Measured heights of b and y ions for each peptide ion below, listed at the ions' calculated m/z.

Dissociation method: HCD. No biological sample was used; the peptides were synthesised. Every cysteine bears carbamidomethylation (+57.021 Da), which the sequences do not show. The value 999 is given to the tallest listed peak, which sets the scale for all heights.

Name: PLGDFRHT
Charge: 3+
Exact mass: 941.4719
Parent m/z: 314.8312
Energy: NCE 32
#peak_mz | relative abundance | annotation
120.0655 | 519 | y1+
211.1441 | 170 | b2+
257.1244 | 320 | y2+
268.1656 | 120 | b3+
280.6506 | 260 | y4++
383.1925 | 160 | b4+
413.2256 | 400 | y3+
560.2939 | 999 | y4+
675.3209 | 150 | y5+
732.3423 | 619 | y6+

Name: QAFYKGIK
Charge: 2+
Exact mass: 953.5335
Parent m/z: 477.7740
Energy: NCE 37
#peak_mz | relative abundance | annotation
147.1128 | 999 | y1+
200.1030 | 130 | b2+
260.1969 | 160 | y2+
304.6920 | 40 | y5++
317.2183 | 879 | y3+
347.1714 | 90 | b3+
348.1792 | 20 | b6++
378.2262 | 160 | y6++
404.7213 | 30 | b7++
413.7447 | 50 | y7++
445.3133 | 599 | y4+
608.3766 | 549 | y5+
695.3511 | 10 | b6+
755.4450 | 410 | y6+
808.4352 | 40 | b7+
826.4822 | 120 | y7+

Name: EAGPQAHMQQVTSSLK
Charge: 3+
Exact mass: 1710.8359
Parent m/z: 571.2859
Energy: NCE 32
#peak_mz | relative abundance | annotation
147.1128 | 440 | y1+
201.0870 | 170 | b2+
258.1085 | 90 | b3+
260.1969 | 160 | y2+
268.1579 | 120 | y5++
317.6921 | 30 | y6++
347.2289 | 170 | y3+
434.2609 | 240 | y4+
511.2710 | 30 | y9++
535.3086 | 999 | y5+
579.8004 | 589 | y10++
589.2746 | 30 | b11++
615.3190 | 729 | y11++
634.3770 | 589 | y6+
679.3483 | 250 | y12++
727.8746 | 440 | y13++
756.3854 | 969 | y14++
762.4356 | 400 | y7+
791.9039 | 140 | y15++
890.4942 | 250 | y8+
1021.5347 | 310 | y9+
1158.5936 | 120 | y10+
1229.6307 | 80 | y11+

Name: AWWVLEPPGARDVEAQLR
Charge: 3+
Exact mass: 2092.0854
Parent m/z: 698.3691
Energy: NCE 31
#peak_mz | relative abundance | annotation
175.1190 | 80 | y1+
258.1237 | 240 | b2+
288.2030 | 20 | y2+
444.2030 | 130 | b3+
487.2987 | 40 | y4+
543.2714 | 30 | b4+
557.8018 | 10 | y10++
606.3282 | 20 | y11++
654.8546 | 999 | y12++
656.3555 | 20 | b5+
715.4097 | 30 | y6+
719.3759 | 180 | y13++
775.9179 | 569 | y14++
825.4521 | 440 | y15++
830.4366 | 10 | y7+
918.4918 | 470 | y16++

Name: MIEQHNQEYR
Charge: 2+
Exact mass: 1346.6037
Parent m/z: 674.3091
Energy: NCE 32
#peak_mz | relative abundance | annotation
175.1190 | 195 | y1+
245.1318 | 528 | b2+
338.1823 | 517 | y2+
374.1744 | 230 | b3+
423.6963 | 207 | y6++
467.2249 | 195 | y3+
552.2469 | 333 | y8++
595.2834 | 253 | y4+
608.7889 | 310 | y9++
709.3264 | 562 | y5+
846.3853 | 873 | y6+
974.4438 | 368 | y7+
1103.4865 | 999 | y8+